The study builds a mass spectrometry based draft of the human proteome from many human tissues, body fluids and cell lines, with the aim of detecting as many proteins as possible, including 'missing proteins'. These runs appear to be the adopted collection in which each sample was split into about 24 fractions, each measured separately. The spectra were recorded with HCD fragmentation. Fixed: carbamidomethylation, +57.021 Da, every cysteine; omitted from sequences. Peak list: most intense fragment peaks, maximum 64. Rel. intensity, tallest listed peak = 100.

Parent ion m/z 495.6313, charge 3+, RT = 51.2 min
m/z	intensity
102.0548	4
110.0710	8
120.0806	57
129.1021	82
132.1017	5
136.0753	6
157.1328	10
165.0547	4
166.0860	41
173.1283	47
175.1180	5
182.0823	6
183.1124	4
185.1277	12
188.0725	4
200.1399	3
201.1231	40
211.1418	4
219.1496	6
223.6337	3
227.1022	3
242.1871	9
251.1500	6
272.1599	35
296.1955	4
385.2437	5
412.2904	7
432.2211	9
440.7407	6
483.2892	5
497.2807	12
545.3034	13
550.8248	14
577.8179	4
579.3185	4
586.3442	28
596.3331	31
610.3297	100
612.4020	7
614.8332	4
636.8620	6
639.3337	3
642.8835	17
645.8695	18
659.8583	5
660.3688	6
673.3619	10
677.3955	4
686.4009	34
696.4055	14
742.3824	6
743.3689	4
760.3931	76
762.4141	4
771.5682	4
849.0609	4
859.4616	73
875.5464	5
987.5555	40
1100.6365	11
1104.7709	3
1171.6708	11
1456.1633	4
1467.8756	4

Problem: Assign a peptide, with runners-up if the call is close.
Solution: ISIALKVSQLQER, confident, 99%

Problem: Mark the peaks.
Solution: 102.0548 = immonium E, 157.1328 = int IA-CO, 173.1283 = a2, 175.1180 = y1, 183.1124 = b2-H2O, 185.1277 = int IA, 201.1231 = b2, 242.1871 = int LK, 272.1599 = int SIA, 296.1955 = b3-H2O, 385.2437 = b4, 412.2904 = int ALKV, 432.2211 = y3, 545.3034 = y4, 550.8248 = y9²⁺, 586.3442 = y10²⁺, 642.8835 = y11²⁺, 673.3619 = y5, 677.3955 = y12-H2O²⁺, 686.4009 = y12²⁺, 742.3824 = y6-H2O, 743.3689 = y6-NH3, 760.3931 = y6, 859.4616 = y7, 987.5555 = y8, 1100.6365 = y9, 1171.6708 = y10

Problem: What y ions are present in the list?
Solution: y1, y3, y4, y5, y6, y7, y8, y9, y10, y11 and y12.

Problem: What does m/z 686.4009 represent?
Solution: For m/z 686.4009, the assignment is y12²⁺: the last 12 residues (SIALKVSQLQER), charge 2+.

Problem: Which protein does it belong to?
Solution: Phosphoglucomutase-1 (PGM1, P36871), residues 540 to 552.

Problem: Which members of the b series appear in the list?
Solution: b2 and b4.